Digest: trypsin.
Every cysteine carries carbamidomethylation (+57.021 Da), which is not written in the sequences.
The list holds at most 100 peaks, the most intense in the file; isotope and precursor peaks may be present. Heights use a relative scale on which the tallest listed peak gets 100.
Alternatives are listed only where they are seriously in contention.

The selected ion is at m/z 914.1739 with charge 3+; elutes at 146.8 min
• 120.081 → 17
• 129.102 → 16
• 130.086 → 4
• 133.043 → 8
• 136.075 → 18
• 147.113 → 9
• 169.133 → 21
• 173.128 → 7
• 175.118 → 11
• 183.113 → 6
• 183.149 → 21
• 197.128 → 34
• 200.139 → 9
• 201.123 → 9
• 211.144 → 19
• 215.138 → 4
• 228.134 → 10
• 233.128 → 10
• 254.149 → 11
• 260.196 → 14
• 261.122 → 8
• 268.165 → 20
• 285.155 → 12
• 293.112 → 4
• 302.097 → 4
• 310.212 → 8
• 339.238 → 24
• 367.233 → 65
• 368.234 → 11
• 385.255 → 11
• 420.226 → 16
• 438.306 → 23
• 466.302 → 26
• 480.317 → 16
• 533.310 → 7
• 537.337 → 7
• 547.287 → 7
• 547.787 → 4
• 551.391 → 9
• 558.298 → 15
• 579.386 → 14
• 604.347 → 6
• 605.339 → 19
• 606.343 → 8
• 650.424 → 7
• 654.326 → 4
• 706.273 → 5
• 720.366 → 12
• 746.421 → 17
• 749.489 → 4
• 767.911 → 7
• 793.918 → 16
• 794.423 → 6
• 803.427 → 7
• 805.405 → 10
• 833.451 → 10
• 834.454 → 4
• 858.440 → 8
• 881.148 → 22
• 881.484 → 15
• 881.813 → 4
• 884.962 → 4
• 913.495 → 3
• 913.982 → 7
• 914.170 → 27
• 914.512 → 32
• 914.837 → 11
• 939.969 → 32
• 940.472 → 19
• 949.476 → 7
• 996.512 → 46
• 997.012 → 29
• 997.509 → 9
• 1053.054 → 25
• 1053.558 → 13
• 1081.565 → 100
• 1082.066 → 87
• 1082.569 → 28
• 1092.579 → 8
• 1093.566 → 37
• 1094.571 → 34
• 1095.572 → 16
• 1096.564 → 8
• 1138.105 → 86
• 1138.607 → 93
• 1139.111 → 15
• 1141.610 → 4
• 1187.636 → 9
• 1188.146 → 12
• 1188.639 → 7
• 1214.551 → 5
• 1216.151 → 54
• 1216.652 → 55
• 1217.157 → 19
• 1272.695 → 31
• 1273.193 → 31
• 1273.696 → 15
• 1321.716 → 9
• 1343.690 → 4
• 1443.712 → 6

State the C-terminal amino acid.
K (lysine).

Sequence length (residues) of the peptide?
Residues: 26.

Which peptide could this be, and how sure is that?
VPLGVIGIIYESRPNVTADAAALCLK
Probability correct: 0.99

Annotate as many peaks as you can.
1081.565 (y20²⁺), 1138.607 (y21²⁺ iso1), 1082.066 (y20²⁺ iso1), 1138.105 (y21²⁺), 367.233 (b4), 1216.652 (y23²⁺ iso1), 1216.151 (y23²⁺), 996.512 (y18²⁺), 197.128 (b2), 939.969 (y17²⁺), 1272.695 (y24²⁺), 1273.193 (y24²⁺ iso1), 997.012 (y18²⁺ iso1), 1082.569 (y20²⁺ iso2), 914.170 (p³⁺), 466.302 (b5), 1053.054 (y19²⁺), 339.238 (a4), 438.306 (a5), 881.148 (y25³⁺), 169.133 (a2), 183.149 (int PL-CO), 268.165 (int PLG), 1217.157 (y23²⁺ iso2), 211.144 (int PL), 940.472 (y17²⁺ iso1), 136.075 (immonium Y), 746.421 (y7), 129.102 (y1-H2O), 793.918 (y15²⁺), 480.317 (int PLGVI), 420.226 (y3), 1273.696 (y24²⁺ iso2), 1139.111 (y21²⁺ iso2), 881.484 (y25³⁺ iso1), 260.196 (y2), 579.386 (b6), 1053.558 (y19²⁺ iso1), 1188.146 (y22²⁺ iso1), 368.234 (b4 iso1), 201.123 (int VT), 997.509 (y18²⁺ iso2), 1187.636 (y22²⁺), 551.391 (a6), 147.113 (y1), 310.212 (b3), 133.043 (immonium C(cam)), 858.440 (y16²⁺), 537.337 (int PLGVIG), 533.310 (y4), 173.128 (int VT-CO), 1188.639 (y22²⁺ iso2), 604.347 (y5), 183.113 (int VT-H2O), 794.423 (y15²⁺ iso1), 749.489 (b8), 130.086 (y1-NH3), 1343.690 (y13), 881.813 (y25³⁺ iso2), 293.112 (int YE)